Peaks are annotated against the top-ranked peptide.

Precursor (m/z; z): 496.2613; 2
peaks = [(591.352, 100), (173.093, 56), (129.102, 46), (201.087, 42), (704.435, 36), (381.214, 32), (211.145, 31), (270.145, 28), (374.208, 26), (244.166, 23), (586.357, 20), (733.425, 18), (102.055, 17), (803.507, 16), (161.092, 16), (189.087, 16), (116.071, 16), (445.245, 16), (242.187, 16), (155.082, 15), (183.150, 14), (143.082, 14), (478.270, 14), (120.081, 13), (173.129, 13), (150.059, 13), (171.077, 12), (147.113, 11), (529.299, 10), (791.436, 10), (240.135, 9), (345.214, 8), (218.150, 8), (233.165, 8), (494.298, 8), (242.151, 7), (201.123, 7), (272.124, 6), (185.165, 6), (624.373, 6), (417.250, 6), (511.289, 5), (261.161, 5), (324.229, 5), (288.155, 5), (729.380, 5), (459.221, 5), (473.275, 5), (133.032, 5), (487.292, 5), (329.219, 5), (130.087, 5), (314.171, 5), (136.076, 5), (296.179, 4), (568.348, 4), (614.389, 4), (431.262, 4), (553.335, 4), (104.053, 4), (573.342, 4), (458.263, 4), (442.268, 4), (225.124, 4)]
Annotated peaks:
150.059: y1
478.270: y4
591.352: y5
296.179: y5++
791.436: y7
201.087: b2
272.124: b3
729.380: b7
573.342: y5-H2O
173.093: a2
314.171: internal-AEL
329.219: internal-LKS
442.268: internal-AELK
458.263: internal-ELKS
102.055: imm E
104.053: imm M
Call: AEAELKSLM
P(correct): 99%
Precursor mass error: +2.5 ppm | Matched intensity: 33% | Residues the ladder does not order: A1-E2, K6-S7
Likely interfering peptide: STVLPLYAK [z=2] - y1 147.113, b2 189.087, y2 218.150, b3 288.155, y3 381.214, y4 494.298, y6 704.435, y7 803.507

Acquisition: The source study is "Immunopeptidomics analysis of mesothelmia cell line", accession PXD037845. Source organism: Homo sapiens. Measurement was carried out with no protease digestion. Data acquired on Orbitrap Fusion.